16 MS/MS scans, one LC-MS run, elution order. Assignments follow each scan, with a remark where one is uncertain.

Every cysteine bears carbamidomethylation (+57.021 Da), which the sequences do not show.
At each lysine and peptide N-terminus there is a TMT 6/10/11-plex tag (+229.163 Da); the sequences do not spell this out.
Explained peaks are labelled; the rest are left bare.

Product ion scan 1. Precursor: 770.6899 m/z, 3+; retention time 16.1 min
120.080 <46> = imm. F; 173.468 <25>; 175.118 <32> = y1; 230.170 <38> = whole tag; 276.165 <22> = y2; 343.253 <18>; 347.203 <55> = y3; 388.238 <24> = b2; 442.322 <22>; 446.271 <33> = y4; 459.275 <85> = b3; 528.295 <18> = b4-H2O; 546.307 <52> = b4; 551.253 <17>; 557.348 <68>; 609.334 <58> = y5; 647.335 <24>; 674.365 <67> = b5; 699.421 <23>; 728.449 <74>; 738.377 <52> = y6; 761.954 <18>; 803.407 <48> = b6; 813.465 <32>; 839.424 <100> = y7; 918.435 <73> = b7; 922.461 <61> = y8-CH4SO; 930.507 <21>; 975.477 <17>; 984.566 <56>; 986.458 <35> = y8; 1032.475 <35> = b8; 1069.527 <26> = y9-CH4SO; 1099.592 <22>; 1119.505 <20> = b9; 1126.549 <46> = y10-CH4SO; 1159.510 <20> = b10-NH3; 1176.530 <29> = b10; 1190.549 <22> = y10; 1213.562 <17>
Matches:
1. SAASQEDNSGFM[+15.9949]TEYVATR with an M+1 precursor (confidence 99%)
Modified residues: oxidation on M12; Formula: C93[13C]4H150N25[15N]O37S; Monoisotopic mass: 2308.0480 Da; Bond coverage: 17 of 18; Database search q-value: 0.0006; Stretches of unproven order: S1-A2

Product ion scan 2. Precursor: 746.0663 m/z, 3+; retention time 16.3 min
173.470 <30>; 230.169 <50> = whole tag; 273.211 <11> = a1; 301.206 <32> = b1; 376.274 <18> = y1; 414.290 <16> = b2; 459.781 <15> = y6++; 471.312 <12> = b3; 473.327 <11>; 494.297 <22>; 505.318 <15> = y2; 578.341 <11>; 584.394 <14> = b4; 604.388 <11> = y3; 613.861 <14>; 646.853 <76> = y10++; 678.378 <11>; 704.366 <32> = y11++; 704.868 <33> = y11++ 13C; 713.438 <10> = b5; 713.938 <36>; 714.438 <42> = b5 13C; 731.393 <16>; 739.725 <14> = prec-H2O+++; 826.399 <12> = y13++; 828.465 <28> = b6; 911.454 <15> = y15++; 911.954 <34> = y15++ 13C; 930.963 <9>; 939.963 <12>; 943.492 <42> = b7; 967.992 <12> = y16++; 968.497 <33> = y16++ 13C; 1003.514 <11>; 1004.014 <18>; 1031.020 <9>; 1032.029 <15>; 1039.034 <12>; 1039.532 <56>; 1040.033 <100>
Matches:
1. ALGIEDDGTSETGRVEK with an M+1 precursor (confidence 99%)
Modified residues: only the fixed ones; Formula: C88[13C]8H161N23[15N]2O35; Monoisotopic mass: 2234.1796 Da; Bond coverage: 11 of 16; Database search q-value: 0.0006; Stretches of unproven order: G8-E11, T12-R14

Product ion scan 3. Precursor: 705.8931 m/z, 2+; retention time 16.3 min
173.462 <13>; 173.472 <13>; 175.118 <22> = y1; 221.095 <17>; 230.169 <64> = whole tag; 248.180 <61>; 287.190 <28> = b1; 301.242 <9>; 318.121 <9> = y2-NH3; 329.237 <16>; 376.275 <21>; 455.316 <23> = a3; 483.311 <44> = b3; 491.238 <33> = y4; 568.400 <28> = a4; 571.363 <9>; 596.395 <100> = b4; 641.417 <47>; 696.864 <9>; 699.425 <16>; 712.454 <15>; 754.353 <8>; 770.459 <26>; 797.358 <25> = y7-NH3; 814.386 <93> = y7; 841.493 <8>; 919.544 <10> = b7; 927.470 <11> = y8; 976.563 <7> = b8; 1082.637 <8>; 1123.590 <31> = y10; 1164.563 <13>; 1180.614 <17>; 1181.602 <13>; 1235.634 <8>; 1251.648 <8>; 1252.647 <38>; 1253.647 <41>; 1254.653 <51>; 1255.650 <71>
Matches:
1. GPVIPPEGVCR with an M+1 precursor (confidence 99%)
Modified residues: only the fixed ones; Formula: C59[13C]4H105N16[15N]O17S; Monoisotopic mass: 1408.7700 Da; Bond coverage: 6 of 10; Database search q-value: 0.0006; Stretches of unproven order: P2-V3, P5-E7, V9-C10

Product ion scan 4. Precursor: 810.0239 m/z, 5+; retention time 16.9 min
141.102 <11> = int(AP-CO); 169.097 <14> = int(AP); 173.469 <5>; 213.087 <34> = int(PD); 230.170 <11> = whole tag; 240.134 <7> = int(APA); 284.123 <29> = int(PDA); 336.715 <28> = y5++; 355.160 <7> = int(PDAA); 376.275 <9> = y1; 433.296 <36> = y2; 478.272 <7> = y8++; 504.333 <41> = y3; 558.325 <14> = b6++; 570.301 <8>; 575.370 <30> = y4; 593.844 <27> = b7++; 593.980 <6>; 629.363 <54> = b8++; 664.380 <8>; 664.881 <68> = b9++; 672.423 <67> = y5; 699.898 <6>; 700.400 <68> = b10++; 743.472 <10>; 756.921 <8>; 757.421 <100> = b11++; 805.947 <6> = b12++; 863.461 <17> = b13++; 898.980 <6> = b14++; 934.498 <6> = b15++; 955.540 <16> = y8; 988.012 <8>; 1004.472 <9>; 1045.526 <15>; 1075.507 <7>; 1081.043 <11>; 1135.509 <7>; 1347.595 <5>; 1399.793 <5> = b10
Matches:
1. AKQEAEAAAANPDAAANGTKDEEM[+15.9949]PDAPAAGK with an M+3 precursor (confidence 90%)
2. AKQEAEAAAANPDAAAN[+0.9840]GTKDEEM[+15.9949]PDAPAAGK with an M+2 precursor (confidence 10%)
The extra dalton could be deamidation or an isotope peak.
Modified residues: oxidation on M24; Formula: C159[13C]16H284N42[15N]4O60S; Monoisotopic mass: 4042.0725 Da; Bond coverage: 16 of 31; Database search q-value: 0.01; Stretches of unproven order: A1-E6, A16-M24, P25-A27

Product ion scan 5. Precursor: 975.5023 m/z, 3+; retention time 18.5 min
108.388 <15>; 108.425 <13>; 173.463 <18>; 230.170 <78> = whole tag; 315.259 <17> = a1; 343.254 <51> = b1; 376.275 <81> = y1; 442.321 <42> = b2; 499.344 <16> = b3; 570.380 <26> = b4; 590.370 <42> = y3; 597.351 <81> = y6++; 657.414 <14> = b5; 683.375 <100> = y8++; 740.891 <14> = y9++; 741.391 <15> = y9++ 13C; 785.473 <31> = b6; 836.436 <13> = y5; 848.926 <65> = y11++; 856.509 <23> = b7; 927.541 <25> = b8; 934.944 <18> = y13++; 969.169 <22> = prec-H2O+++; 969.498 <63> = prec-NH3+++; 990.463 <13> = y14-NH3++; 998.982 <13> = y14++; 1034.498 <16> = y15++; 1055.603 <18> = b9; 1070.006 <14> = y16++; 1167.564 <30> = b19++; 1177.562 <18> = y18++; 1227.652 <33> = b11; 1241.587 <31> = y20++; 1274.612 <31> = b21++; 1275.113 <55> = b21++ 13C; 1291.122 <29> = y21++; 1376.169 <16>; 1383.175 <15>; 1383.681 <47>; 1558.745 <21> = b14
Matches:
1. LVGASQAAQGDSEDGDKMDVDK with an M+1 precursor (confidence 99%)
Modified residues: only the fixed ones; Formula: C113[13C]12H206N29[15N]3O45S; Monoisotopic mass: 2922.4849 Da; Bond coverage: 16 of 21; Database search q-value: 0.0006; Stretches of unproven order: G10-D11, S12-E13, G15-D16, M18-D19, V20-D21

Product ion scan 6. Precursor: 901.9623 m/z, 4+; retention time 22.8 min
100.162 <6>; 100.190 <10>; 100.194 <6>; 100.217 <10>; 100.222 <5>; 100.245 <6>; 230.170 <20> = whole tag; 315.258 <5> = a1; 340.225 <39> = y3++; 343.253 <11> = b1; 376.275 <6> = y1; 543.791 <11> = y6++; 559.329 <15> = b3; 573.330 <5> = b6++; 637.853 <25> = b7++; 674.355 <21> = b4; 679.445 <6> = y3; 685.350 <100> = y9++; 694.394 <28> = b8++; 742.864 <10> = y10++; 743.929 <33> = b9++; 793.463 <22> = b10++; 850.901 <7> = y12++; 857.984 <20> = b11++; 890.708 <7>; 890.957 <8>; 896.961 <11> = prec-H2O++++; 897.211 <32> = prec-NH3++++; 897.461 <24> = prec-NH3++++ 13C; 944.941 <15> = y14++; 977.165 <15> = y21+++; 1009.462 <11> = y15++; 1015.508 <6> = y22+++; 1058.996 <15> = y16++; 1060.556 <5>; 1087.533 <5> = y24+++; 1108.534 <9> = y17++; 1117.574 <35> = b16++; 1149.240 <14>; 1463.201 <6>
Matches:
1. LTDDNKEIVVESTSEDGPEYEDFRK with an M+2 precursor (confidence 99%)
Modified residues: only the fixed ones; Formula: C148[13C]12H251N34[15N]3O56; Monoisotopic mass: 3601.8244 Da; Bond coverage: 15 of 24; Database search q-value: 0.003; Stretches of unproven order: T2-D3, N5-K6, S12-T13, S14-E15, G17-E19, Y20-D22, F23-R24

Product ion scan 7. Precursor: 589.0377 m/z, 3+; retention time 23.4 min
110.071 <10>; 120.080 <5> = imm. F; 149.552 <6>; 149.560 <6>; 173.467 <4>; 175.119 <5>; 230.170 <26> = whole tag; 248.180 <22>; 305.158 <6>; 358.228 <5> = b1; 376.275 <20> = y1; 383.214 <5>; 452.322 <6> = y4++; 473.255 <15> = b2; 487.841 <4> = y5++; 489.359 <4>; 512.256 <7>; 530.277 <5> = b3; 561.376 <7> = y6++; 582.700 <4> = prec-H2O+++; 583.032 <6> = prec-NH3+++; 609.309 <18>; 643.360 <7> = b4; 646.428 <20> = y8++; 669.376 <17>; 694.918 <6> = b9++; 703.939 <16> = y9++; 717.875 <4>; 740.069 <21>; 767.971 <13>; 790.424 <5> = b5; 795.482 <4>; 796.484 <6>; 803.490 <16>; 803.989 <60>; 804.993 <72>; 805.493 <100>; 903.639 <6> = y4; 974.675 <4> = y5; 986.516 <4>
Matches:
1. QDGIFAGLKK with an M+1 precursor (confidence 98%)
Modified residues: only the fixed ones; Formula: C73[13C]12H141N16[15N]3O20; Monoisotopic mass: 1763.0914 Da; Bond coverage: 7 of 9; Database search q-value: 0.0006; Stretches of unproven order: G7-K9

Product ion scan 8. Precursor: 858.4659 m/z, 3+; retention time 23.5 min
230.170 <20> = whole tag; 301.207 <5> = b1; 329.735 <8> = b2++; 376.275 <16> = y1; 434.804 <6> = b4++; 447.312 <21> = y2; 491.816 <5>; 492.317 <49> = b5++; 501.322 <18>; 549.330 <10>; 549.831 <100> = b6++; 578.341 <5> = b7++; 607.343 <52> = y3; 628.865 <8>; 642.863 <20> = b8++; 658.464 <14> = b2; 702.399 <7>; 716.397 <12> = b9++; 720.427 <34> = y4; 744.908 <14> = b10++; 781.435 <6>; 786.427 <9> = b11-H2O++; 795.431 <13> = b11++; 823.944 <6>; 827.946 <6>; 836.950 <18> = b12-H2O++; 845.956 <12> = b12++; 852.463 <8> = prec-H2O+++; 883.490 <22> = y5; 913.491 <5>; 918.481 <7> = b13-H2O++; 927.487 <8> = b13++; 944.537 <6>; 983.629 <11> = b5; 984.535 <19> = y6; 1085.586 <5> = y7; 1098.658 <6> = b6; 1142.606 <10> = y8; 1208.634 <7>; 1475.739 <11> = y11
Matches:
1. AKPLDN[+0.9840]GEFGTTYLCAK (confidence 99%)
Modified residues: deamidation on N6; Formula: C107[13C]12H188N23[15N]3O34S; Monoisotopic mass: 2572.3816 Da; Bond coverage: 15 of 16; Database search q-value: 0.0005; Stretches of unproven order: P3-L4

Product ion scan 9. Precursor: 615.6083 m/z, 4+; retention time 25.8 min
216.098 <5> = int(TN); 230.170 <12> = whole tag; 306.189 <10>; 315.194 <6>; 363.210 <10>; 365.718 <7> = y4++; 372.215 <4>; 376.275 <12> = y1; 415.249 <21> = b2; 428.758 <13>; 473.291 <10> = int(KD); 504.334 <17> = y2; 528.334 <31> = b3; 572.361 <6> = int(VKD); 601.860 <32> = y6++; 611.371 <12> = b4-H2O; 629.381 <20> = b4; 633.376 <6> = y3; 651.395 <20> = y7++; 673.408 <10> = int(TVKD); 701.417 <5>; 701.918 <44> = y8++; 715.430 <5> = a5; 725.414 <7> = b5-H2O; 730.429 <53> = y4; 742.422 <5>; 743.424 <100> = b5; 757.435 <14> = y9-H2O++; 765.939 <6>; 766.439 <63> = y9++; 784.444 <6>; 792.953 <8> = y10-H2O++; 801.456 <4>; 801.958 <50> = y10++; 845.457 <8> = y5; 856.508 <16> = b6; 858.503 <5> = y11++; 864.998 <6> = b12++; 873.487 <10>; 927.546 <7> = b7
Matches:
1. NALTNLAETVKDPEQK with an M+1 precursor (confidence 99%)
Modified residues: only the fixed ones; Formula: C99[13C]12H187N24[15N]3O34; Monoisotopic mass: 2457.4047 Da; Bond coverage: 14 of 15; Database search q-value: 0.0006; Stretches of unproven order: N1-A2

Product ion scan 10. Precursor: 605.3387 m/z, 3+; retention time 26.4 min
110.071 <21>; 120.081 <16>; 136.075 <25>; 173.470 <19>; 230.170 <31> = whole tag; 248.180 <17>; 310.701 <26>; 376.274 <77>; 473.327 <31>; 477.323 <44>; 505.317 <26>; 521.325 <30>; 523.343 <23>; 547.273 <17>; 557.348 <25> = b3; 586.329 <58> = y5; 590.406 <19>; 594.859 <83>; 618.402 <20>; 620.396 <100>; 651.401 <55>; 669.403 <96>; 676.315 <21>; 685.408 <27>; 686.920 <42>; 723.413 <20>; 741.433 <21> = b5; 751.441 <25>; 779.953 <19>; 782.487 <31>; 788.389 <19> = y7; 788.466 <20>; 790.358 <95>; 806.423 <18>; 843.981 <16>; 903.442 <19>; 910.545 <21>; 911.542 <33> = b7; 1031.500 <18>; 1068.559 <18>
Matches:
1. LVDPSLGLSDPTNVR with an M+2 precursor (confidence 75%)
2. another sequence or form (confidence 25%)

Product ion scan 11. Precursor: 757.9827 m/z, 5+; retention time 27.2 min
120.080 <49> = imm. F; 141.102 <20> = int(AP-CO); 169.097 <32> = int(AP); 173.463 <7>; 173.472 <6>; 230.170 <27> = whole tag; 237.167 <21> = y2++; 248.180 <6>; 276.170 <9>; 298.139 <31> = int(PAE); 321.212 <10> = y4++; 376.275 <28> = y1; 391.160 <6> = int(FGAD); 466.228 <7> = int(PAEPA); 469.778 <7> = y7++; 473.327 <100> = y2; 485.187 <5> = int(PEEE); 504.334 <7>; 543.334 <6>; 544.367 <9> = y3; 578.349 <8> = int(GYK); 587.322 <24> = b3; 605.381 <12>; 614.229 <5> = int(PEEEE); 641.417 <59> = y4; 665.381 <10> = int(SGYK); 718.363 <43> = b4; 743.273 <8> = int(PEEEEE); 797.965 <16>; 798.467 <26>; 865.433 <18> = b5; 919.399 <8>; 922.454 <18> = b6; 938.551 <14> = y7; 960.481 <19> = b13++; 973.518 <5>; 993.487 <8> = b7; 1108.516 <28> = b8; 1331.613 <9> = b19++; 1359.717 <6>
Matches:
1. EVEMFGADFSGYKPEEEEEP[+15.9949]APAEPAPK with an M+2 precursor (confidence 75%)
2. EVEMFGADFSGYKP[+15.9949]EEEEEPAPAEPAPK with an M+2 precursor (confidence 10%)
The site of the modification is ambiguous.

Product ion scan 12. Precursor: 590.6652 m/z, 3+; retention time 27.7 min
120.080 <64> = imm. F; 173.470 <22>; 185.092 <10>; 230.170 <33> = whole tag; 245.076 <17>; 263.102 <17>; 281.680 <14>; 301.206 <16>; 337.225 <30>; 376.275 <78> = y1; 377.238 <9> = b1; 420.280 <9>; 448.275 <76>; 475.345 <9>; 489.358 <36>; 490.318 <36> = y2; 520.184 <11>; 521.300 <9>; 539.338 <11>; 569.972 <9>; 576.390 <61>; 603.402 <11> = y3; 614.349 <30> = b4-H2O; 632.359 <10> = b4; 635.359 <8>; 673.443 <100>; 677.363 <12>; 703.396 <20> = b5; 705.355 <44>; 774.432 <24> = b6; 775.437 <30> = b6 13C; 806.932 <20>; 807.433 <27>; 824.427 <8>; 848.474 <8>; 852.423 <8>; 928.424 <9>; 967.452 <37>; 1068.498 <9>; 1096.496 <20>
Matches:
1. FPASAAFDEINK with an M+2 precursor (confidence 85%)
2. another sequence or form (confidence 15%)
Modified residues: only the fixed ones; Formula: C76[13C]8H128N16[15N]2O23; Monoisotopic mass: 1766.9609 Da; Bond coverage: 7 of 11; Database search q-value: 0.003; Stretches of unproven order: P2-S4, F7-E9

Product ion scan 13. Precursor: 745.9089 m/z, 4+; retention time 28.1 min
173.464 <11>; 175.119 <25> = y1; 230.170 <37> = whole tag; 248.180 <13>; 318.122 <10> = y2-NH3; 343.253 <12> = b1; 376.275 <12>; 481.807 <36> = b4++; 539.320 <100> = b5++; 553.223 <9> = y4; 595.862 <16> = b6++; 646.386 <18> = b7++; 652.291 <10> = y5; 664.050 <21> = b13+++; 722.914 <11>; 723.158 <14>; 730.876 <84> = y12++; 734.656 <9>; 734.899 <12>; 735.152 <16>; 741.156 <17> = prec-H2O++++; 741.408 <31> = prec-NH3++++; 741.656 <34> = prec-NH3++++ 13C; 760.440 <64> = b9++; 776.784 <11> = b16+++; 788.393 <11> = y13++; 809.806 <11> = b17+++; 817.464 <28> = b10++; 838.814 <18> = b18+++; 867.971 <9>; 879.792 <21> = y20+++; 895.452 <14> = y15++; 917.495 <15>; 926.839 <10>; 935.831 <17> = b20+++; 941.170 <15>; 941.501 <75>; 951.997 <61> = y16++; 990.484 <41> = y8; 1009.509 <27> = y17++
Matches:
1. IFKDDLTLDNLSRPQLVSMCR with an M+1 precursor (confidence 99%)
Modified residues: only the fixed ones; Formula: C124[13C]8H221N33[15N]2O38S2; Monoisotopic mass: 2978.6087 Da; Bond coverage: 13 of 20; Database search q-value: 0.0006; Stretches of unproven order: F2-D4, L11-R13, P14-L16, M19-C20

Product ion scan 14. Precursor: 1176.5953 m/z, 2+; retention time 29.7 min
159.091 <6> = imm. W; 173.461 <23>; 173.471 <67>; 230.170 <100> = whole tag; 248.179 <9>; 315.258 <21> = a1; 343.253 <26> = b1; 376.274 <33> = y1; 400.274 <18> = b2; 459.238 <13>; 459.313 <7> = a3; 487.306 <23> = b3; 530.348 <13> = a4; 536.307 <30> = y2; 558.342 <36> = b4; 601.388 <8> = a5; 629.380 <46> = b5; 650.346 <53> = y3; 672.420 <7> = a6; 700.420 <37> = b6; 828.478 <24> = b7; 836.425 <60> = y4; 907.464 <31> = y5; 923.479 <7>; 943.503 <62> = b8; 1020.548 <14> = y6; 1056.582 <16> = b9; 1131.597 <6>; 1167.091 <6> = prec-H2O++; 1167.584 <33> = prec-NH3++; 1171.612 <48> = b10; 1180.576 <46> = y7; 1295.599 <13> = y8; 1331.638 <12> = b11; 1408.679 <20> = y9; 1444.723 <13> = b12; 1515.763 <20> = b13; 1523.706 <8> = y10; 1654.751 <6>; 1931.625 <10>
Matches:
1. LGSAAAQDIDCLAWNCK with an M+1 precursor (confidence 99%)
Modified residues: only the fixed ones; Formula: C95[13C]8H165N25[15N]2O31S2; Monoisotopic mass: 2350.1815 Da; Bond coverage: 16 of 16; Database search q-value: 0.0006; Stretches of unproven order: none

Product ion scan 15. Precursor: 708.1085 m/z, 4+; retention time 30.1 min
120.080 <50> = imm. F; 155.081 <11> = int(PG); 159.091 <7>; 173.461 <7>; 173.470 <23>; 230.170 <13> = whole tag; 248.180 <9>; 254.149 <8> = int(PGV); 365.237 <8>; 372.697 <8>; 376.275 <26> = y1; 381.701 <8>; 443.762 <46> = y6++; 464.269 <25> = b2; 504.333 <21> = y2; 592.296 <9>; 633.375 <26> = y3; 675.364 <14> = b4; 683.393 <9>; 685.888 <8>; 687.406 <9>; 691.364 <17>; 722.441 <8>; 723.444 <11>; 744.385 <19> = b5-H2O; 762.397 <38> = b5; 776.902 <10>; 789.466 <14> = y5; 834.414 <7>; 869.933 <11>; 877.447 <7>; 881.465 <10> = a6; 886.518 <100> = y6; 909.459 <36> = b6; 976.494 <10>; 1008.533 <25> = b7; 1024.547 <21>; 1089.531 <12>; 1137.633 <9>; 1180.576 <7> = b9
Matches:
1. AYPNSFVGDEEEDFIPGVEQK with an M+1 precursor (confidence 99%)
Modified residues: only the fixed ones; Formula: C122[13C]8H192N26[15N]2O42; Monoisotopic mass: 2827.3958 Da; Bond coverage: 11 of 20; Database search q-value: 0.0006; Stretches of unproven order: A1-Y2, P3-N4, G8-D9, E10-I15, G17-V18

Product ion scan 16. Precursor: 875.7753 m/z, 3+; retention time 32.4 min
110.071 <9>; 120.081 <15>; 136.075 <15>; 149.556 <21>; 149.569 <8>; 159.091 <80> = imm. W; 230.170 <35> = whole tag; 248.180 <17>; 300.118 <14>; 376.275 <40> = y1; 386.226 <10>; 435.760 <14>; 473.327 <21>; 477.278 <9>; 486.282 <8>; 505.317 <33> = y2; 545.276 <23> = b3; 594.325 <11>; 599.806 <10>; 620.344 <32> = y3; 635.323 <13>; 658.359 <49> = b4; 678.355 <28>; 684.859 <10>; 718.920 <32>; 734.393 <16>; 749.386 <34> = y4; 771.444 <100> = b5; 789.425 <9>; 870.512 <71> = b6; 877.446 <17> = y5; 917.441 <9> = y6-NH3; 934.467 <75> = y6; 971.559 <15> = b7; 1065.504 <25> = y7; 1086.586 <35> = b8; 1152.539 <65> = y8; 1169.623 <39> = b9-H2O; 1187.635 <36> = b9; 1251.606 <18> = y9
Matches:
1. EADIIVTDTWVSMGQEDEK with an M+1 precursor (confidence 99%)
Modified residues: only the fixed ones; Formula: C108[13C]8H184N24[15N]2O40S; Monoisotopic mass: 2623.3093 Da; Bond coverage: 16 of 18; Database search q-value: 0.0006; Stretches of unproven order: E1-D3

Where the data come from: Sampled organism(s): Thermochaetoides thermophila. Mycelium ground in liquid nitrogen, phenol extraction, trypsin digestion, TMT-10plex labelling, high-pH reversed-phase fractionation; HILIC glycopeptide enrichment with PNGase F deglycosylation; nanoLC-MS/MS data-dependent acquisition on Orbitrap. Recorded for this sample: strain: CGMCC 3.17990; material: mycelium; medium: CCM medium; time: 3 days growth; temperature: 30, 50 and 55 °C mixed in one TMT set; fraction: 4. Proteolytic enzyme: trypsin. For these measurements the instrument was Q Exactive Plus and fragmentation was done by HCD.